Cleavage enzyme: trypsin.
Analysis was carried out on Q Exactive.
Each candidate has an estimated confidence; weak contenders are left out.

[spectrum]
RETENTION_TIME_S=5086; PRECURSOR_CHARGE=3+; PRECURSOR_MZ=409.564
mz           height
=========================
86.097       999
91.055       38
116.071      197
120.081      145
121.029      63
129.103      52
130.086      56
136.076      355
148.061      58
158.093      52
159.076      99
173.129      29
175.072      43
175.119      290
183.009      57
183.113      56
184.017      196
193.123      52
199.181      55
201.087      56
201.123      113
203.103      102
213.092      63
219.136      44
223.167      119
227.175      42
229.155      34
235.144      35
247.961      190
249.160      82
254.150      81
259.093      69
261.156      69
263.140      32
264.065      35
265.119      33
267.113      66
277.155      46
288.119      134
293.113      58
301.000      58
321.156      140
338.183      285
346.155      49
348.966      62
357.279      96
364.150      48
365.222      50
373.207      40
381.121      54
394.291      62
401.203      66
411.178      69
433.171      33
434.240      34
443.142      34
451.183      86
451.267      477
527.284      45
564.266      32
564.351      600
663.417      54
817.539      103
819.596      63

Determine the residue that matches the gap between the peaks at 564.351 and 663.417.
Spacing 99.066 -> valine (V), residue mass 99.068.

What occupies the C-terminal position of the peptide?
The residue is arginine (R).

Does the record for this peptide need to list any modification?
No.

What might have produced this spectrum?
1. LSAEYVLLYR [0.99]

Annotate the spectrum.
- immonium L/I, 86.097
- immonium Y, 136.076
- y1-17, 158.093
- int SA, 159.076
- a2, 173.129
- y1, 175.119
- b2-18, 183.113
- int LL-28, 199.181
- int AE, 201.087
- b2, 201.123
- int LL, 227.175
- int YV-28, 235.144
- int LY-28, 249.160
- b3-18, 254.150
- int YV, 263.140
- int EY-28, 265.119
- int LY, 277.155
- int SAE, 288.119
- int EY, 293.113
- y2-17, 321.156
- y2, 338.183
- int AEY, 364.150
- a4, 373.207
- b4, 401.203
- y3-17, 434.240
- int SAEY, 451.183
- y3, 451.267
- b5, 564.266
- y4, 564.351
- y5, 663.417

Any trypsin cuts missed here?
None were missed.